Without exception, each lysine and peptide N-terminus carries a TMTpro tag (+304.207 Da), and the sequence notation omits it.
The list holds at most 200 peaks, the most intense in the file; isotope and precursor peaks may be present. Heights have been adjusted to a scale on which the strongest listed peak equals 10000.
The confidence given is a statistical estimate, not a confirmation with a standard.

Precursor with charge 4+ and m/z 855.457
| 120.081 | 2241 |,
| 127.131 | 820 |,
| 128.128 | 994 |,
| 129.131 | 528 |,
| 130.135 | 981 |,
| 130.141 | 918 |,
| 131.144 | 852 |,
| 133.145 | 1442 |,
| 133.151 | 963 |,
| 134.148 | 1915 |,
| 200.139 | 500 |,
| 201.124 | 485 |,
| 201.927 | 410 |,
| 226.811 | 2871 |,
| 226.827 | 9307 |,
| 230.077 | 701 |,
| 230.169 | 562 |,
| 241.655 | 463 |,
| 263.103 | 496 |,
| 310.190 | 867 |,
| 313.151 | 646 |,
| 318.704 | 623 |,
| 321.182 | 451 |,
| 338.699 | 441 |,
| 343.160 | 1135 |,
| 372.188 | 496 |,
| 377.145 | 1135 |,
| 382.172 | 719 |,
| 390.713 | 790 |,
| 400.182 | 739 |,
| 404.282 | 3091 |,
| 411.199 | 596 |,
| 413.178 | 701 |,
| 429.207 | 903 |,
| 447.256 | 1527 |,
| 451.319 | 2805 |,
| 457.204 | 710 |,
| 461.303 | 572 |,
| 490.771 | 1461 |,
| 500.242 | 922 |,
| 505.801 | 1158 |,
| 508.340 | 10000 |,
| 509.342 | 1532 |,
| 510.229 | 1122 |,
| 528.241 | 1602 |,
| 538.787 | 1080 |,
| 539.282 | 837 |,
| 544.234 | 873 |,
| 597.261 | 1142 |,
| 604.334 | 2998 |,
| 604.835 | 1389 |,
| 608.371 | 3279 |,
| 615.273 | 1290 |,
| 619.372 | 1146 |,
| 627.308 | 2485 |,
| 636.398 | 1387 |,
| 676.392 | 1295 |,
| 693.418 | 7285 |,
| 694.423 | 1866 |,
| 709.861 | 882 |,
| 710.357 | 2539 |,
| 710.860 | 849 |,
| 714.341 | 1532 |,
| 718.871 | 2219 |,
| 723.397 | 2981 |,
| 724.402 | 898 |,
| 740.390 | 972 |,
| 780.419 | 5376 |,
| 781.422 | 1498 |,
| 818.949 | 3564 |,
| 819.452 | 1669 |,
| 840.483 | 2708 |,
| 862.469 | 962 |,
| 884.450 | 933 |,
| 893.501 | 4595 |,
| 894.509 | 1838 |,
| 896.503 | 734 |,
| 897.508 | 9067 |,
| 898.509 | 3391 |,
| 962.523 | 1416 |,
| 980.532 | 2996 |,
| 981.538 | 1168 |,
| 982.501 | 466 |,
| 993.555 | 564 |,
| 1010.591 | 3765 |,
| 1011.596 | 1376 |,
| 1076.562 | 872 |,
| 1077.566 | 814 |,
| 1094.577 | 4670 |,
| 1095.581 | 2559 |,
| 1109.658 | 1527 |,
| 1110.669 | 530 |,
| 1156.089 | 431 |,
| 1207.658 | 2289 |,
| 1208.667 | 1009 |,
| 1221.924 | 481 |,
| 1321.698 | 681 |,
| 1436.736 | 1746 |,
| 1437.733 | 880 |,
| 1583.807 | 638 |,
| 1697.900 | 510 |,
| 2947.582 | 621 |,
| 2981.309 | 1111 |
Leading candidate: VGFNGLSNINDFLSPTGGSGAVIGFGQGK, 99%
Modified residues: only the fixed ones
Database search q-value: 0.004
Source protein: General secretion pathway protein D (gspD, Q6MMM9)
Organism: Bdellovibrio bacteriovorus
Order taken from the database: N4-L13, P15-A21
Peak annotations: imm. F = 120.081, reporter = 127.131, reporter = 128.128, reporter = 129.131, reporter = 130.135, reporter = 130.141, reporter = 131.144, reporter = 133.145, reporter = 133.151, reporter = 134.148, int. LS = 201.124, int. ND = 230.077, int. DF = 263.103, y3-NH3++ = 310.190, int. PTGG = 313.151, y3++ = 318.704, y4-NH3++ = 338.699, int. IND = 343.160, int. NGLS = 372.188, int. NDF = 377.145, int. PTGGS = 400.182, b1 = 404.282, int. SNIN = 429.207, y1 = 451.319, int. NIND = 457.204, b2 = 461.303, y7++ = 505.801, y2 = 508.340, y2 M+1 = 509.342, b3 = 608.371, y3 = 636.398, y4-NH3 = 676.392, y4 = 693.418, y4 M+1 = 694.423, y27++++ = 740.390, y15++ = 818.949, y15++ M+1 = 819.452, y5 = 840.483, y16++ = 862.469, y6 = 897.508, y6 M+1 = 898.509, b7-NH3 = 962.523, y7 = 1010.591, y7 M+1 = 1011.596, b8-NH3 = 1076.562, b8-NH3 M+1 = 1077.566, y8 = 1109.658, y8 M+1 = 1110.669

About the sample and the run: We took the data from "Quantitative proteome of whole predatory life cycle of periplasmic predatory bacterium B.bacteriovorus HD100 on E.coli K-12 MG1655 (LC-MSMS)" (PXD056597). Sample from Bdellovibrio bacteriovorus HD100. The sample: strain: HD100 and K-12 MG1655; material: cell pellet; genotype: wild type; medium: Ca/HEPES buffer. The peptides result from digestion with trypsin. Spectrometer: Orbitrap Fusion Lumos.